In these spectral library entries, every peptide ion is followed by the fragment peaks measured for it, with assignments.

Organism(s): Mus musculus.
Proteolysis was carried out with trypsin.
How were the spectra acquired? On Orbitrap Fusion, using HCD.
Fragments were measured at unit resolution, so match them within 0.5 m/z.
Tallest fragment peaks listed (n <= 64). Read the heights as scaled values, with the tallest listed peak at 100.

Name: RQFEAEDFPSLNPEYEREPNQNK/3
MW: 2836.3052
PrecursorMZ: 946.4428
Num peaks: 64
120.22 5 Imm-F
129.17 12 a1
147.07 7 y1
157.11 6
167.12 7
185.15 8
261.17 13 y2
412.29 16
438.91 7 b7^2
499.34 7
512.30 7 b8^2
561.26 8 b4
583.36 5 y5-NH3
589.50 9 y9^2
595.50 9
600.40 18 y5
604.55 7 b10^2
628.11 6
652.07 8 b11-H2O^2
693.73 11
694.54 8
702.59 48 y11^2
703.45 8
751.70 6
759.59 19 y12^2
761.40 9 b6
859.57 8 y14^2
876.43 61 b7
877.39 26 b7 13C
878.31 9
885.54 7 y7
899.91 22
908.16 17 y15^2
941.12 100
942.08 14
981.74 40 y16^2
1023.47 58 b8
1024.49 31 b8 13C
1025.57 9
1033.13 11
1034.12 7
1055.27 8 b17^2
1105.73 8
1119.78 31 b18^2
1120.63 13
1177.59 9 y9
1189.51 14 b10-H2O
1190.58 7
1207.54 13 b10
1208.51 10 b10 13C
1225.18 15 b20^2
1275.39 9
1289.41 25 b21^2
1290.25 11
1306.66 5 y10
1320.67 9 b11
1321.61 9 b11 13C
1346.44 15 b22^2
1347.36 12
1386.61 6 y11-NH3
1403.65 21 y11
1404.63 17 y11 13C
1434.68 10 b12
1435.67 10 b12 13C
Confidence: confident

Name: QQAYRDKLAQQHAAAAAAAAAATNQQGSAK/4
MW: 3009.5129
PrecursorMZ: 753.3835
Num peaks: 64
129.08 15 y1-H2O or b2^2
130.03 6
143.08 4
147.14 8 y1
185.08 4
187.11 5
214.14 4
217.17 4
218.14 6 y2
226.11 3
257.08 4 b2
258.04 3
305.27 3 y3
327.09 3
362.26 9 y4
363.18 5
392.26 4
393.08 5
443.88 9
446.08 5
473.20 7
479.46 7
488.40 5 y10^2
490.25 10 y5
524.05 7 y11^2
555.34 11
561.02 10 y19^3 or b15^3
561.88 10
579.14 19
584.95 54 b16^3
608.67 100 b17^3
626.39 29
632.12 91 b18^3
632.82 43
645.12 75
655.92 68 b19^3
732.35 28 y7
747.37 29
748.48 19
749.36 30
833.44 41 y8
834.45 18 y8 13C
841.10 17
877.08 20
887.59 11
890.49 12 b7
904.47 35 y9
912.21 50 b17^2
947.73 58 b18^2
948.59 26
975.41 29 y10
983.20 48 b19^2
1018.79 35 b20^2
1019.64 10
1021.73 11
1046.44 12 y11
1053.91 9 b21^2
1054.72 12
1101.56 2
1104.54 3
1105.52 3
1117.38 3 y12
1131.48 8
1289.67 4
Confidence: confident